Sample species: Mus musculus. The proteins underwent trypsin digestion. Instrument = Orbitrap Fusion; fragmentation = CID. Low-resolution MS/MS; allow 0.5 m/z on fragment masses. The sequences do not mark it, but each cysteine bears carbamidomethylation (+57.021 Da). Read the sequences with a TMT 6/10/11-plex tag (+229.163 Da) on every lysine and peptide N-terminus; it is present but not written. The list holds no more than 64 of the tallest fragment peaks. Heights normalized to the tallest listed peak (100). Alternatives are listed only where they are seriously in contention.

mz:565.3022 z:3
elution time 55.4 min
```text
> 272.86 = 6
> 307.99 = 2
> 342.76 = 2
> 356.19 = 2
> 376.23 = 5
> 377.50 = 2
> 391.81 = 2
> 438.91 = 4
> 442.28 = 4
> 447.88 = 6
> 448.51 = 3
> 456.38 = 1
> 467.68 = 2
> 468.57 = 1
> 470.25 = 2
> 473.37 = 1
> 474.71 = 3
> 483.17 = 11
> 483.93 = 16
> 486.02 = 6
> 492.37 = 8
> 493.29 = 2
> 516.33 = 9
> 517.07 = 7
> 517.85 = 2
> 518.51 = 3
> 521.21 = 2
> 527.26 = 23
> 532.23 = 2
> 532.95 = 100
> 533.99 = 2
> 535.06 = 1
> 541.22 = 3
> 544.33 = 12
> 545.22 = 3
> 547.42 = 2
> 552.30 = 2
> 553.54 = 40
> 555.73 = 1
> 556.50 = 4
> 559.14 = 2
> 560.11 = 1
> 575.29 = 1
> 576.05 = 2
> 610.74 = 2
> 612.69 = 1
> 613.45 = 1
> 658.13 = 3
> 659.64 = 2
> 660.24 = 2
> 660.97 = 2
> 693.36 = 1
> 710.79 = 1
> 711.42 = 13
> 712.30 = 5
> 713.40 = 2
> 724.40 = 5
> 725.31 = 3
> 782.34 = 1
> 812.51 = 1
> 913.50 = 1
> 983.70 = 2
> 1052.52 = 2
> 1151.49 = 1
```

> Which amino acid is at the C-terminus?
Lysine (K).

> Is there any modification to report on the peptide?
Yes, specifically phosphorylation on S10.

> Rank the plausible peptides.
AAPSPASTAS[Phospho]PAK
Chance of being right: 0.99
Lower-ranked matches: none close

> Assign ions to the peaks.
| m/z | ion |
|---|---|
| 272.86 | y3^2 |
| 342.76 | y5-H3PO4^2 |
| 356.19 | y4^2 |
| 376.23 | y1 |
| 442.28 | y6^2 |
| 447.88 | b8-H2O^2 |
| 483.17 | b9-H2O^2 |
| 486.02 | y7^2 |
| 492.37 | b9^2 |
| 521.21 | y8^2 |
| 527.26 | b10-H3PO4^2 or y3-NH3 |
| 532.95 | precursor-H3PO4^3 |
| 544.33 | y3 |
| 545.22 | y3 isotope |
| 610.74 | b12-H3PO4^2 |
| 711.42 | y4 |
| 712.30 | y4 isotope |
| 724.40 | b6 |
| 725.31 | b6 isotope |
| 1052.52 | b10-H3PO4 |

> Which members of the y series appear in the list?
y1, y3, y4, y6, y7 and y8.

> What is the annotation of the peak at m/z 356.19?
The m/z 356.19 peak is y4^2, meaning the last 4 residues (SPAK), charge 2+.

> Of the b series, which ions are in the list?
b6 and b9.